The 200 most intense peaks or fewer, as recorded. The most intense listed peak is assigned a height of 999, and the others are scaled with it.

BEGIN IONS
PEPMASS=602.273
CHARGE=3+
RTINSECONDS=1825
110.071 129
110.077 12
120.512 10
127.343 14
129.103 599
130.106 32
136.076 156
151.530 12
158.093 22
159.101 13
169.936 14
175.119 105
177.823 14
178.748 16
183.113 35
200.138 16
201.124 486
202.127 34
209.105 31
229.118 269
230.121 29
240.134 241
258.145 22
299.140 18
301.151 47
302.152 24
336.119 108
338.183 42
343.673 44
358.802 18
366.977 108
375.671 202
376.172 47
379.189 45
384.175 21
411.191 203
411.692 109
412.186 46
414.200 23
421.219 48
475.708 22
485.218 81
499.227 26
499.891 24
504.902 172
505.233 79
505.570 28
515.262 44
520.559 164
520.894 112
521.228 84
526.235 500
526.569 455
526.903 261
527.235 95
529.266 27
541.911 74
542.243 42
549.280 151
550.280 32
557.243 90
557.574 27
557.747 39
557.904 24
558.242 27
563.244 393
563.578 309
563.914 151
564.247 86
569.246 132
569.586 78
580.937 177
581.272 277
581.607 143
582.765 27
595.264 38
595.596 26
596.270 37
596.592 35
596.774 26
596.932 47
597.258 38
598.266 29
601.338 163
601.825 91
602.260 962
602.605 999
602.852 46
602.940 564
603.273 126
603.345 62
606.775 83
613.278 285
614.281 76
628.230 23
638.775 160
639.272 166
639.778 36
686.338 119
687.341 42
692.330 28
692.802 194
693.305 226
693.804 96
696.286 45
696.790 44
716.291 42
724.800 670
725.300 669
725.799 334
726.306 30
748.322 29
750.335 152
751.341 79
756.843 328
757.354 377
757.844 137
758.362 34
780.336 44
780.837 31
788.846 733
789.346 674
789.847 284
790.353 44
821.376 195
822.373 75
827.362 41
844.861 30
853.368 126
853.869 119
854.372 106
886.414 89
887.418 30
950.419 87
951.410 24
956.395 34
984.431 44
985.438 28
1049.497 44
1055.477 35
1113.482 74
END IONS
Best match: VEKGDYYEAHQM(ox)YR, secure, 99%
Modifications: oxidation on M12 | Elemental formula: C79H113N21O26S | Intensity explained: 63% | Protein match: Golgi to ER traffic protein 4 homolog (GET4, Q7L5D6) | Residues: 34-47 | Taxon: Homo sapiens | Residues whose order the peaks leave open: none
Fragment ions: [(110.071, "imm(H)"), (136.076, "imm(Y)"), (158.093, "y1-NH3"), (175.119, "y1"), (201.124, "a2"), (202.127, "a2 iso1"), (209.105, "internal AH"), (229.118, "b2"), (230.121, "b2 iso1"), (240.134, "internal EK-H2O"), (258.145, "internal EK"), (301.151, "internal KGD"), (336.119, "internal GDY"), (338.183, "y2"), (343.673, "y5-CH4SO^2+"), (375.671, "y5^2+"), (376.172, "y5^2+ iso1"), (379.189, "y6-CH4SO^2+"), (411.191, "y6^2+"), (411.692, "y6^2+ iso1"), (421.219, "y3-CH4SO"), (475.708, "y7^2+"), (485.218, "y3"), (526.235, "y12^3+"), (526.569, "y12^3+ iso1"), (526.903, "y12^3+ iso2"), (527.235, "y12^3+ iso3"), (529.266, "b5"), (549.280, "y4-CH4SO"), (550.280, "y4-CH4SO iso1"), (557.243, "y8^2+"), (557.747, "y8^2+ iso1"), (569.246, "y13^3+"), (569.586, "y13^3+ iso1"), (580.937, "precursor-CH4SO^3+"), (581.272, "precursor-CH4SO^3+ iso1"), (581.607, "precursor-CH4SO^3+ iso2"), (595.264, "y4-H2O"), (596.592, "precursor-NH3^3+"), (606.775, "y9-CH4SO^2+"), (613.278, "y4"), (614.281, "y4 iso1"), (638.775, "y9^2+"), (639.272, "y9^2+ iso1"), (639.778, "y9^2+ iso2"), (686.338, "y5-CH4SO"), (687.341, "y5-CH4SO iso1"), (692.330, "b6"), (692.802, "y11-CH4SO^2+"), (693.305, "y11-CH4SO^2+ iso1"), (693.804, "y11-CH4SO^2+ iso2"), (696.286, "y10^2+"), (696.790, "y10^2+ iso1"), (716.291, "y11-NH3^2+"), (724.800, "y11^2+"), (725.300, "y11^2+ iso1"), (725.799, "y11^2+ iso2"), (726.306, "y11^2+ iso3"), (750.335, "y5"), (751.341, "y5 iso1"), (756.843, "y12-CH4SO^2+"), (780.336, "y12-NH3^2+"), (780.837, "y12-NH3^2+ iso1"), (788.846, "y12^2+"), (789.346, "y12^2+ iso1"), (789.847, "y12^2+ iso2"), (790.353, "y12^2+ iso3"), (821.376, "y6"), (822.373, "y6 iso1"), (844.861, "y13-NH3^2+"), (853.368, "y13^2+"), (853.869, "y13^2+ iso1"), (854.372, "y13^2+ iso2"), (886.414, "y7-CH4SO"), (887.418, "y7-CH4SO iso1"), (950.419, "y7"), (984.431, "b8"), (985.438, "b8 iso1"), (1055.477, "b9"), (1113.482, "y8")]

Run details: Sample source (organism): Homo sapiens. Frag. method: HCD.